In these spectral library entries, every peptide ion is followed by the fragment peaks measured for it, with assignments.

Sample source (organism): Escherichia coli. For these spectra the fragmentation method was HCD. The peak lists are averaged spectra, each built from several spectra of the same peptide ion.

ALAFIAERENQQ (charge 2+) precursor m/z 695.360
97.152   4
101.072   9 Imm-Q
110.072   7
120.081   27 Imm-F
129.103   37
130.050   15 y1-NH3
130.087   4
132.077   6
136.076   9
147.077   25 y1
147.113   6
157.134   57 a2
175.119   5
185.166   14
186.132   5
191.118   15 int AF-CO
201.124   4
211.145   8
213.161   9
215.140   5
219.113   17 int AF
226.083   5
233.166   15 int FI-CO
240.098   4
243.110   15 int NQ
256.166   81 b3
257.125   9 y2-H2O
258.109   9 y2-NH3
261.160   6 int FI
275.136   4 y2
287.176   7
324.229   3
327.204   5
358.214   8
360.193   4
375.240   22 a4
403.235   29 b4
471.297   4
474.273   4
488.325   5 a5
516.320   4 b5
657.295   5 y5-NH3
674.323   15 y5
728.333   6
786.340   6 y6-NH3
803.366   25 y6
841.416   5
856.393   4 y7-H2O
857.377   22 y7-NH3
872.501   5 b8
874.403   100 y7
970.462   12 y8-NH3
973.540   4 a9
987.487   58 y8
1001.544   5 b9
1059.523   4
1087.590   3 a10
1115.588   10 b10
1117.534   7 y9-NH3
1134.557   31 y9
1188.568   6 y10-NH3
1205.594   26 y10
1215.650   6 a11
1243.645   8 b11
P(correct): 99%